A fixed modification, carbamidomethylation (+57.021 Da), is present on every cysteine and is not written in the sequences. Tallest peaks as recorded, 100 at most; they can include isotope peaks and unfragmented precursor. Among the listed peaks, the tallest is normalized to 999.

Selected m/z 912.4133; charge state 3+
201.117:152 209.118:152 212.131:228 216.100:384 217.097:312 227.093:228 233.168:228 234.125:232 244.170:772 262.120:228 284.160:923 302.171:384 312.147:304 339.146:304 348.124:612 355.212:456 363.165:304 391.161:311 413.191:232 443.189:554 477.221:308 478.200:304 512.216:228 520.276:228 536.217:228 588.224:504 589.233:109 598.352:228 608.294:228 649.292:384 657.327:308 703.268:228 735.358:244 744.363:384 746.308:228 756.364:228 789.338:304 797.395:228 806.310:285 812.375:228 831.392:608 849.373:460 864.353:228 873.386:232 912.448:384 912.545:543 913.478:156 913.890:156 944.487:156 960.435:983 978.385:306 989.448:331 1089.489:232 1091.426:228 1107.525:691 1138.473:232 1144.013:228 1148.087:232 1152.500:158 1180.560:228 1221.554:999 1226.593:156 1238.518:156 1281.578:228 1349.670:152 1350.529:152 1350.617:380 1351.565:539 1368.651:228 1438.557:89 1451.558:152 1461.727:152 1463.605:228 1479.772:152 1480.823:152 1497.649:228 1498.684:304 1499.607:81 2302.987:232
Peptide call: STLMDTLFNTNFENFESSHFEPK
Confidence in the match: very strong
Close rivals: none
Modifications: none
Molecular formula: C122H175N29O41S
Monoisotopic mass: 2734.2221 Da
Share of listed intensity explained: 37%
Cleavages seen: 13 of 22
Fragment ions: 244.170 (y2); 520.276 (y4); 657.327 (y5); 744.363 (y6); 831.392 (y7); 960.435 (y8); 1107.525 (y9); 1221.554 (y10); 1350.617 (y11); 1497.649 (y12); 2302.987 (y19); 302.171 (b3); 649.292 (b6); 1089.489 (y9-H2O); 284.160 (b3-H2O); 348.124 (internal-MDT); 363.165 (internal-FNT); 391.161 (internal-NFE)

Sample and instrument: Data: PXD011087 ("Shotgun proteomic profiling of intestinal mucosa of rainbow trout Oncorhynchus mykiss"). The sample under study is from Oncorhynchus mykiss. Conditions of this sample: material: posterior intestinal mucosa; treatment: mock exposure (sterile tryptic soya broth); time: 3 days post exposure; extract: FASP tryptic digest. For digestion, trypsin was used. The experiment used TripleTOF 5600 as its mass spectrometer.